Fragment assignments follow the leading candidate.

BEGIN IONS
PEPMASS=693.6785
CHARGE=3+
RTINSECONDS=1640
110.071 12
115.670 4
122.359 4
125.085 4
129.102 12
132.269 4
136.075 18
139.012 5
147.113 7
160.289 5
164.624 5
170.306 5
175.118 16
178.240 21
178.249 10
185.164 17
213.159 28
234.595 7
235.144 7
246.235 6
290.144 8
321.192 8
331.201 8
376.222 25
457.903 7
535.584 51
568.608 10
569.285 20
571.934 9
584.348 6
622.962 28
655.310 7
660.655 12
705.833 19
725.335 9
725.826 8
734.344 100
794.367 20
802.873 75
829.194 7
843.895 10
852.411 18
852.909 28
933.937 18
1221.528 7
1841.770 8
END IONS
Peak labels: 734.344 [y13++], 802.873 [y14++], 213.159 [b2+], 852.909 [y15++ isotope], 622.962 [y16+++], 376.222 [b3+], 794.367 [y14-NH3++], 569.285 [y9++], 705.833 [y12++], 933.937 [y16++], 852.411 [y15++], 136.075 [immonium Y], 185.164 [a2+], 175.118 [y1+], 110.071 [immonium H], 660.655 [y17+++], 843.895 [y15-NH3++], 568.608 [y15+++], 725.335 [y13-H2O++], 290.144 [y2+], 725.826 [y13-NH3++], 655.310 [y11++]
Suggested sequence: VLYVHGTGDTQEAYVRDR [very high]
Elemental formula: C90H139N27O30 | Calculated mass: 2078.0181 Da | Error: -2.1 ppm | Matched intensity: 70% | Bond coverage: 10 of 17 | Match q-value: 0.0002 | Measured neutral mass: 2078.014 Da | Order not shown by the fragments: G8-D9, T10-R16

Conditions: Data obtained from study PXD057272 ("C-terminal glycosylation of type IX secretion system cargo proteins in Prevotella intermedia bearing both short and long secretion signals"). Biological source: Prevotella intermedia ATCC 25611 = DSM 20706. Conditions of this sample: strain: ATCC 25611; medium: brain-heart infusion and tryptic soy broth with hemin, vitamin K and cysteine; time: 24 h growth. Digest: trypsin. Data were collected with HCD fragmentation on Orbitrap Fusion Lumos.